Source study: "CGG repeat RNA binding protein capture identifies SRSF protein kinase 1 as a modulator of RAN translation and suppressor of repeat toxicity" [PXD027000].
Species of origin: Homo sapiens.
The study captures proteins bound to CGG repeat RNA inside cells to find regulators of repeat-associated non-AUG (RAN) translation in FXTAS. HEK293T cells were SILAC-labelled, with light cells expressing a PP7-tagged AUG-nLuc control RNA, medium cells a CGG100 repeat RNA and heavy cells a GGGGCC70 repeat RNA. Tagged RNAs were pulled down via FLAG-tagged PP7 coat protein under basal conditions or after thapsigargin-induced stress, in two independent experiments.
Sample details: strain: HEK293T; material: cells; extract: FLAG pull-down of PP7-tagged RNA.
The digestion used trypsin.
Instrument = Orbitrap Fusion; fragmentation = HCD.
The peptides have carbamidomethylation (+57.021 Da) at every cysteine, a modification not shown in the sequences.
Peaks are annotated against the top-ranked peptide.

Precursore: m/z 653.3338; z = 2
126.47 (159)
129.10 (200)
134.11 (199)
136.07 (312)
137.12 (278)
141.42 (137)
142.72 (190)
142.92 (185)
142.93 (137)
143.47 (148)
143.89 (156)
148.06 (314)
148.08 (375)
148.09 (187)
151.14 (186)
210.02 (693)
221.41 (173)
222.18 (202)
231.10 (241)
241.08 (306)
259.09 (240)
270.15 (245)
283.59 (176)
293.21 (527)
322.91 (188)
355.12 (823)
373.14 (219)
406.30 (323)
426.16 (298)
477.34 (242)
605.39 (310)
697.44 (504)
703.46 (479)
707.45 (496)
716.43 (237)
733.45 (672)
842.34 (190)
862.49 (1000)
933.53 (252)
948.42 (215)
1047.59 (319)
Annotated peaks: y1-NH3 at 134.11; y1 at 151.14; y2 at 222.18; a2 at 231.10; b2-H2O at 241.08; b2 at 259.09; y3 at 293.21; b3-H2O at 355.12; b3 at 373.14; y4 at 406.30; b4-H2O at 426.16; y5 at 477.34; y6 at 605.39; y7-NH3 at 716.43; y7 at 733.45; y8 at 862.49; y9 at 933.53; y10 at 1047.59
Likeliest peptide: EENAEQQALAAK[+4.0251] (confidence 99%)
Molecular formula: C53H84[2H]4N16O22; Monoisotopic mass: 1304.6510 Da; Precursor error: +1.6 ppm; Share of listed intensity explained: 52%; Cleavages seen: 10 of 11; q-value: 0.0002; Organism: Homo sapiens